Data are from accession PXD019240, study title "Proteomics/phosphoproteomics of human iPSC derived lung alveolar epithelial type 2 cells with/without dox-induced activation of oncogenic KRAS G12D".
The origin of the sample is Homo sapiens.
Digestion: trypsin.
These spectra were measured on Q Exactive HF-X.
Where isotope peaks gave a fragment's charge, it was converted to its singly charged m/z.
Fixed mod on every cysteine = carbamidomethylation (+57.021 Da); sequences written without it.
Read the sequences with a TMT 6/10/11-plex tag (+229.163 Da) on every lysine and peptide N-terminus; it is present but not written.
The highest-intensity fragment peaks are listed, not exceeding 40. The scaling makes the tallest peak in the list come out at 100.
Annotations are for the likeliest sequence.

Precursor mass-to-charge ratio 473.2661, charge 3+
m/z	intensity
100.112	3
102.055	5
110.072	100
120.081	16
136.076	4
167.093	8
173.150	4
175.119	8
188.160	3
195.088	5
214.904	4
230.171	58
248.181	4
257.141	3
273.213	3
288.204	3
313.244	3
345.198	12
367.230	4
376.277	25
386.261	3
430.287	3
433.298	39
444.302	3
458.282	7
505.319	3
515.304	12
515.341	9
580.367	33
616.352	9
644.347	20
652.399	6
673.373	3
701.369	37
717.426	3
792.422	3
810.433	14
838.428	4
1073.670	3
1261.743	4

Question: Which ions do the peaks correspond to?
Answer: 376.277 is y1; 433.298 is y2; 580.367 is y3; 717.426 is y4; 345.198 is b1; 458.282 is b2; 515.304 is b3; 644.347 is b4; 701.369 is b5; 838.428 is b6; 430.287 is a2; 616.352 is a4; 673.373 is a5; 810.433 is a6; 167.093 is internal GH-CO; 195.088 is internal GH; 102.055 is E immonium; 110.072 is H immonium; 120.081 is F immonium; 230.171 is cleaved tag

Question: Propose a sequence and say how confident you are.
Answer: DLGEGHFGK
Assignment confidence: very high